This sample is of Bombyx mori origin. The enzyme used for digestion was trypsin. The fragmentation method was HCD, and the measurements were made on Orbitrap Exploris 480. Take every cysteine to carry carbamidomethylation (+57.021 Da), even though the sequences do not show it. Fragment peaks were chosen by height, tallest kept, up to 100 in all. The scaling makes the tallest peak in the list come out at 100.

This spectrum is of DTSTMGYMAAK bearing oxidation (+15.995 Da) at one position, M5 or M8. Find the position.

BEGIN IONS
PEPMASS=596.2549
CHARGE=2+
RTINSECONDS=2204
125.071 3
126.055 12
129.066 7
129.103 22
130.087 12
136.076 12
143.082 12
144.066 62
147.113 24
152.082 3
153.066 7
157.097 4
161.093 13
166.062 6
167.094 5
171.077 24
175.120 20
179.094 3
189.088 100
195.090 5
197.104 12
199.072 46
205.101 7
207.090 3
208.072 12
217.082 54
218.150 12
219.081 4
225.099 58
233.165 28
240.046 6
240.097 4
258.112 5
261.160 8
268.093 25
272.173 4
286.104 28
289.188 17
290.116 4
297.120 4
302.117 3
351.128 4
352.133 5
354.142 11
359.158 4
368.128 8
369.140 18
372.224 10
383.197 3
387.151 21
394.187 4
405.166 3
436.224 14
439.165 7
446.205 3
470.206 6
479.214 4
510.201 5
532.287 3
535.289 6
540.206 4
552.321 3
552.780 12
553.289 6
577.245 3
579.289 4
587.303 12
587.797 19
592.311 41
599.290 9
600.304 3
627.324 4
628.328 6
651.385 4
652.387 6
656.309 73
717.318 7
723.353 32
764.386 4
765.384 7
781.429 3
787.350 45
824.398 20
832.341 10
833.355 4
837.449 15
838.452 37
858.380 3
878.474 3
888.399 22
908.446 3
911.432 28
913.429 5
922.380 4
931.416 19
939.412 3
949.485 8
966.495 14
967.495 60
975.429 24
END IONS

On the basis of y4 at 436.224, y5 at 599.290 and y6 at 656.309, the site that fits is M8, not M5. The answer is M8, corresponding to DTSTMGYM[+15.9949]AAK.

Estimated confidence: near certain
Ions assigned:
y1 147.113
y2 218.150
y3 289.188
y4 436.224
y5 599.290
y6 656.309
y7 787.350
y8 888.399
y9 975.429
b2 217.082
b4 405.166
y1-18 129.103
y1-17 130.087
y4-64 372.224
y5-64 535.289
y6-64 592.311
y7-64 723.353
y8-64 824.398
y9-64 911.432
y9-18^2 479.214
b2-18 199.072
b3-18 286.104
b4-18 387.151
a2 189.088
int TMG 290.116
int MGY 352.133
int GYM[+15.9949] 368.128
int GYM[+15.9949]A 439.165
imm. Y 136.076
Likely also present: SHEGEVTYIR (2+), giving y1 175.120, b2 225.099, b3 354.142, b5 540.206, y5 651.385, y7 837.449, y8 966.495